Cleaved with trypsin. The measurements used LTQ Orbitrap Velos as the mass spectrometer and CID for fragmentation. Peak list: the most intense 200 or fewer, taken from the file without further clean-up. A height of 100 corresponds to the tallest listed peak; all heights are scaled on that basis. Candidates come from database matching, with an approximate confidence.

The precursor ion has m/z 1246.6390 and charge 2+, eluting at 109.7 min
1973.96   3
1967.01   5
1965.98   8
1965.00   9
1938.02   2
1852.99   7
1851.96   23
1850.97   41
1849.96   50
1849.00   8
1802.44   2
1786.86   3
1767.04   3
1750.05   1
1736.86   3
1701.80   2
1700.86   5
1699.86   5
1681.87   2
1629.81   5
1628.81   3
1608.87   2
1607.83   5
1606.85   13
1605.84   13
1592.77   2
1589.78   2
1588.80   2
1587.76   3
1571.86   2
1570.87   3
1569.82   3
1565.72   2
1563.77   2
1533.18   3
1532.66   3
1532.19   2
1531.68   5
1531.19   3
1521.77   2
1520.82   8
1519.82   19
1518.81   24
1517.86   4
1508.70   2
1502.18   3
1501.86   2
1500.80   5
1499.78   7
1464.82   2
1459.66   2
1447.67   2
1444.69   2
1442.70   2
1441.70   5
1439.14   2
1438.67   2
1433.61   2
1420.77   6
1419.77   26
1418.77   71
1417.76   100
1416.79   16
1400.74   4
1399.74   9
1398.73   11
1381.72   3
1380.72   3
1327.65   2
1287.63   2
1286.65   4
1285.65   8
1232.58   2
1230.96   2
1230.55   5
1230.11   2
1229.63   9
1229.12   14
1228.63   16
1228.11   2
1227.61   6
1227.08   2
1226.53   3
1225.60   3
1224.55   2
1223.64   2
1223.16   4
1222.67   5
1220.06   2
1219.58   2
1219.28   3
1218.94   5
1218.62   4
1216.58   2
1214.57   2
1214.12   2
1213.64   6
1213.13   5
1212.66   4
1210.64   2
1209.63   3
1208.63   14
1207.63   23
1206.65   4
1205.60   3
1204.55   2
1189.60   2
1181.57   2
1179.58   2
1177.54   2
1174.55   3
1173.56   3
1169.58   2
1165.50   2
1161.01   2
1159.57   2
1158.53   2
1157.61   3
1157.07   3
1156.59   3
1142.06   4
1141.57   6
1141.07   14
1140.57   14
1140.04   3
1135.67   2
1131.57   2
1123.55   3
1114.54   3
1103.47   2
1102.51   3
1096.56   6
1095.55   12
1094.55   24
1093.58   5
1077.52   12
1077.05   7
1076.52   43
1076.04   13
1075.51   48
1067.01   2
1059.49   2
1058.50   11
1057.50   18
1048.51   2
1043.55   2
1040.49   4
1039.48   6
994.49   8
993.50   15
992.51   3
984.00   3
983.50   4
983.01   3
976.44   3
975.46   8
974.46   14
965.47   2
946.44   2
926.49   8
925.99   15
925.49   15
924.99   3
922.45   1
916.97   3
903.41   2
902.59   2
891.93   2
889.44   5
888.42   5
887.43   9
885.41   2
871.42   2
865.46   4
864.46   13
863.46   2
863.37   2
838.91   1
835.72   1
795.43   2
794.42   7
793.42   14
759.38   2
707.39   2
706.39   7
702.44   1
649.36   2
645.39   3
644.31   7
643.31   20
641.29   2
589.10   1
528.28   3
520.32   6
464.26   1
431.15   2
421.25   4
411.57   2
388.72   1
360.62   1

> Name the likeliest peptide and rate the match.
LVEWDPFSTPILTEASGQ[+0.9840]VVFR (confidence 98%)

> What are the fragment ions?
y13	1417.76
y13 isotope	1418.77
y17	1849.96
b9	1075.51
b9 isotope	1076.52
y17 isotope	1850.97
y13 2nd isotope	1419.77
y14	1518.81
y10	1094.55
y17 2nd isotope	1851.96
y11	1207.63
b5	643.31
y14 isotope	1519.82
b9-H2O	1057.50
y17++ isotope	925.99
y9	993.50
y17++	925.49
y11 isotope	1208.63
y20++ isotope	1141.07
y7	793.42
y20++	1140.57
b8	974.46
y19++	1076.04
y8	864.46
y15	1605.84
y15 isotope	1606.85
b9 2nd isotope	1077.52
y10 isotope	1095.55
b9-H2O isotope	1058.50
b12	1398.73
b12 isotope	1399.74
b7	887.43
y18	1965.00
y14 2nd isotope	1520.82
b11	1285.65
y17++ 2nd isotope	926.49
y9 isotope	994.49
y6	706.39
b5 isotope	644.31
y7 isotope	794.42
b13	1499.78
y4	520.32
y10 2nd isotope	1096.56
y13 3rd isotope	1420.77
y20++ 2nd isotope	1141.57
b7 isotope	888.42
b15	1699.86
b15 isotope	1700.86
b13 isotope	1500.80
b14 isotope	1629.81
y20++ 3rd isotope	1142.06
b11 isotope	1286.65
y8 isotope	865.46
b12 2nd isotope	1400.74
y3	421.25
b14	1628.81
y11 2nd isotope	1209.63
b12-H2O	1380.72
b4	528.28
y17-NH3++	916.97
b12-H2O isotope	1381.72
y20-H2O++	1131.57
y21-NH3++	1181.57
y6 isotope	707.39
y11 3rd isotope	1210.64
y5	649.36
y7 2nd isotope	795.43

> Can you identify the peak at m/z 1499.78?
The peak at m/z 1499.78 is b13: the first 13 residues (LVEWDPFSTPILT), charge 1+.